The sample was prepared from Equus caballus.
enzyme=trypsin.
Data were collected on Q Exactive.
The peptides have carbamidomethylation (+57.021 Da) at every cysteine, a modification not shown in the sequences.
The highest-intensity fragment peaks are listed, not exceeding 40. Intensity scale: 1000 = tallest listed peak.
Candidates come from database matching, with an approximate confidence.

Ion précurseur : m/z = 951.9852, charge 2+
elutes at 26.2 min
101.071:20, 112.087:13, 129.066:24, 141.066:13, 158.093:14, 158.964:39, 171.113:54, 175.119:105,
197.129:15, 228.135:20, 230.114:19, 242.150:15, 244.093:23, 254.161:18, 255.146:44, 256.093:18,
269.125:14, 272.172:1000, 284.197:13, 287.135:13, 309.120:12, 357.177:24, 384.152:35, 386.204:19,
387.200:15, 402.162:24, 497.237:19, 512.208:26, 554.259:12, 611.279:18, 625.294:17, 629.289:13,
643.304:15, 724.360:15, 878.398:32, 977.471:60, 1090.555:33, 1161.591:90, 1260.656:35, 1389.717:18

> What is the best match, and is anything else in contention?
IGADGTQVAIVQFTDDPR, confident

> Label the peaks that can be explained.
101.07 (immonium Q) | 112.09 (immonium R-17) | 129.07 (int(GA)) | 158.09 (y1-17) | 171.11 (b2) | 175.12 (y1) | 228.14 (int(QV)) | 230.11 (int(TQ)) | 242.15 (b3) | 244.09 (int(GAD)) | 254.16 (y2-18) | 255.15 (y2-17) | 269.13 (int(GTQ-18)) | 272.17 (y2) | 284.20 (int(VAI)) | 287.14 (int(GTQ)) | 357.18 (b4) | 386.20 (int(GTQV)) | 387.20 (y3) | 402.16 (int(DGTQ)) | 497.24 (b6-18) | 625.29 (b7-18) | 643.30 (b7) | 724.36 (b8-18) | 878.40 (y7) | 977.47 (y8) | 1090.56 (y9) | 1161.59 (y10) | 1260.66 (y11)

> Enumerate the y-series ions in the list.
y1, y2, y3, y7, y8, y9, y10 and y11.